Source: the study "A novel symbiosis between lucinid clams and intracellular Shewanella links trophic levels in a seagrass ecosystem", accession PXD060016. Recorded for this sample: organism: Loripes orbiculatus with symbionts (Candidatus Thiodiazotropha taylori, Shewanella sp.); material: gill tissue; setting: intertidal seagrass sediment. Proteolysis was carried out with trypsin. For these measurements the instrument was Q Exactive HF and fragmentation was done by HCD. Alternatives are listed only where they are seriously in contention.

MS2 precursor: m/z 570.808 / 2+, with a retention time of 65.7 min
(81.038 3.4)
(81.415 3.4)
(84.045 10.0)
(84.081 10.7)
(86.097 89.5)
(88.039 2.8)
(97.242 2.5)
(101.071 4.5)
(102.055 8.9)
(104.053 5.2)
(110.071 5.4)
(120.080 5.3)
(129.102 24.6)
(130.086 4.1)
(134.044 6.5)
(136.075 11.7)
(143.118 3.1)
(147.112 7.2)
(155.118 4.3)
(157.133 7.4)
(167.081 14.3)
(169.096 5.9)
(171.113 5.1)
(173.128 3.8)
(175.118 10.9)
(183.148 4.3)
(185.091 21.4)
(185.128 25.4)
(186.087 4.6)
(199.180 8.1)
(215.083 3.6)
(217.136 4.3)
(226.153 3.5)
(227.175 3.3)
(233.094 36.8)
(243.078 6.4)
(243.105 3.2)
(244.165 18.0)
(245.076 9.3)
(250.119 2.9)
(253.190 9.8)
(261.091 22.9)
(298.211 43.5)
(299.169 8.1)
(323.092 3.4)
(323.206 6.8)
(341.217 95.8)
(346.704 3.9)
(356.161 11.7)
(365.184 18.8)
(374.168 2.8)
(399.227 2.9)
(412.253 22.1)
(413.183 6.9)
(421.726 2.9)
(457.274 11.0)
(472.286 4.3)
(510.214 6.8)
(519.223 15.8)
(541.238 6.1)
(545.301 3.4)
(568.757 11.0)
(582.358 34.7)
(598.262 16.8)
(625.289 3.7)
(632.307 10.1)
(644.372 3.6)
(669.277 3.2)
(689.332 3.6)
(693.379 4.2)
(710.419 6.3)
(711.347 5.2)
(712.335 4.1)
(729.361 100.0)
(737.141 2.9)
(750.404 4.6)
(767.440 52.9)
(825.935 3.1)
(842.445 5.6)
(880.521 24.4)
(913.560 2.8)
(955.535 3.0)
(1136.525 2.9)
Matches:
- EMLGQGIAPPK (prob. 99%)
Modified residues: none; Formula: C50H85N13O15S; Theoretical neutral mass: 1139.6009 Da; Share of listed intensity explained: 69%; Backbone bonds with an ion: 8 of 10; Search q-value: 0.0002; Protein: Sulfate adenylyltransferase (sat, A0A9E4TQP9); Position in protein: 366-376; Observed mass: 1139.601 Da
Assignments: b7 729.36, y3 341.22, imm L/I 86.10, y8 767.44, a2 233.09, y6 582.36, internal IA 185.13, y1-H2O 129.10, y9 880.52, b2 261.09, y4 412.25, y2 244.17, b6-H2O 598.26, b3-H2O 356.16, imm K-NH3 84.08, imm E-H2O 84.05, a1 102.06, internal LGQ 299.17, internal IA-CO 157.13, y1 147.11, b4-H2O 413.18, y3-H2O 323.21, b2-H2O 243.08, y7 710.42, b5-H2O 541.24, internal AP 169.10, imm M 104.05, b7-H2O 711.35, internal LG 171.11, internal GQ 186.09, y8-NH3 750.40, imm Q 101.07, y1-NH3 130.09, b7-NH3 712.34, y2-H2O 226.15, internal LG-CO 143.12, b3 374.17